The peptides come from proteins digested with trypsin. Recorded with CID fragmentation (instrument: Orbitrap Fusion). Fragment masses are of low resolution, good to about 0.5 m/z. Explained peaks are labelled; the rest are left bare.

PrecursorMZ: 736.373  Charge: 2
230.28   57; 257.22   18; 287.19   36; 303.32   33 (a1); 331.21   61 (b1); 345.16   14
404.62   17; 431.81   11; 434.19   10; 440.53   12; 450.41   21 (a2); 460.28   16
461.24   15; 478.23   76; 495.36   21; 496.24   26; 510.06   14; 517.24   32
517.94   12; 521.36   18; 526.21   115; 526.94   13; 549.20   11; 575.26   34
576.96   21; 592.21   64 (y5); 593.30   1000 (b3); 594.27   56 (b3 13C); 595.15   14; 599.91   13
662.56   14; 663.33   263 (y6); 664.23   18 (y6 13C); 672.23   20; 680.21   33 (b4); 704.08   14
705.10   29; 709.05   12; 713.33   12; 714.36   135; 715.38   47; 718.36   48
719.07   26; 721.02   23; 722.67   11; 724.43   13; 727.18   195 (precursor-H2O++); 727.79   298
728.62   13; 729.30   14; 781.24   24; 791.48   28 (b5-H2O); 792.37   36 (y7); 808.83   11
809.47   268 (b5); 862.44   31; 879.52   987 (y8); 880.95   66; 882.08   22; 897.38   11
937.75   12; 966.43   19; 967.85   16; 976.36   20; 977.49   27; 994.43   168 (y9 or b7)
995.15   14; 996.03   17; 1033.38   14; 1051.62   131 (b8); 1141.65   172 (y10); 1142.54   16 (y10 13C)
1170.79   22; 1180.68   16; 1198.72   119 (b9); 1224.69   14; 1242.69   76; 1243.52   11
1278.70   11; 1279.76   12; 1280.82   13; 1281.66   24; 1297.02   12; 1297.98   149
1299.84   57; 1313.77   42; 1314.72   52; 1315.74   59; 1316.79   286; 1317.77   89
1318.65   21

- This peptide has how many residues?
  A total of 11 residues.

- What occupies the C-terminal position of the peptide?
  R (arginine).

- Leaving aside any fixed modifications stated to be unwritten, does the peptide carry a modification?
  Yes, modified as follows: a TMT 6/10/11-plex tag on the N-terminus.

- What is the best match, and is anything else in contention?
  (tmt)-TFDSEANGFVR (very strong)

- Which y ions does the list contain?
  y5, y6, y7, y8 and y10.

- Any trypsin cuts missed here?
  Count: 0.